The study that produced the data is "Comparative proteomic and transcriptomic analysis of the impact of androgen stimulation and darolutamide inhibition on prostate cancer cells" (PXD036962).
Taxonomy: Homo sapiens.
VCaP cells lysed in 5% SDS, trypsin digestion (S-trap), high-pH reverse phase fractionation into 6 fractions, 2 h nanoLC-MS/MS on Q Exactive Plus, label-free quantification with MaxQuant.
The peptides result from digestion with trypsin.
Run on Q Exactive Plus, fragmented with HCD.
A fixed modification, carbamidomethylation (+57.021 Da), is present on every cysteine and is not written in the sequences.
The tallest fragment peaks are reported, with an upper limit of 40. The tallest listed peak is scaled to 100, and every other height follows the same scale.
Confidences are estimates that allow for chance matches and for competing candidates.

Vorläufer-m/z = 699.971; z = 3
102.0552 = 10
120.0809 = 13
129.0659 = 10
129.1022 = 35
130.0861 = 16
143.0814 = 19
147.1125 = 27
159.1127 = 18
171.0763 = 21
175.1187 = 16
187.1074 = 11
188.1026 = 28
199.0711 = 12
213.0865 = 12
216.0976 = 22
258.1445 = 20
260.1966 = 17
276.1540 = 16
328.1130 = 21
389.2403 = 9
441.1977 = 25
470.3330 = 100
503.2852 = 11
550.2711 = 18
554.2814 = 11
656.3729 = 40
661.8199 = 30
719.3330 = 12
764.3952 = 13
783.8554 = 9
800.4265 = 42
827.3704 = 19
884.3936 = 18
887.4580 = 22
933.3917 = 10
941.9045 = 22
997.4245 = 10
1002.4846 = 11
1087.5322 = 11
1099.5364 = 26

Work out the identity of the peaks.
y1 +K at 147.1125; y2 +E at 276.1540; y3 +L at 389.2403; y4 +N at 503.2852; y6 +NF at 764.3952; y11^2 at 661.8199; y12^2 +D at 719.3330; y13^2 +E at 783.8554; y14^2 +S at 827.3704; y15^2 +N at 884.3936; y16^2 +D at 941.9045; b2 +NT at 216.0976; y1-H2O at 129.1022; y1-NH3 at 130.0861; y2-H2O at 258.1445; y16-NH3^2 at 933.3917; b2-NH3 at 199.0711; a2 at 188.1026; imm. E at 102.0552; imm. F at 120.0809

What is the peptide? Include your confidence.
NTDNSEDSRAEDNFNLEK
Posterior probability: 99%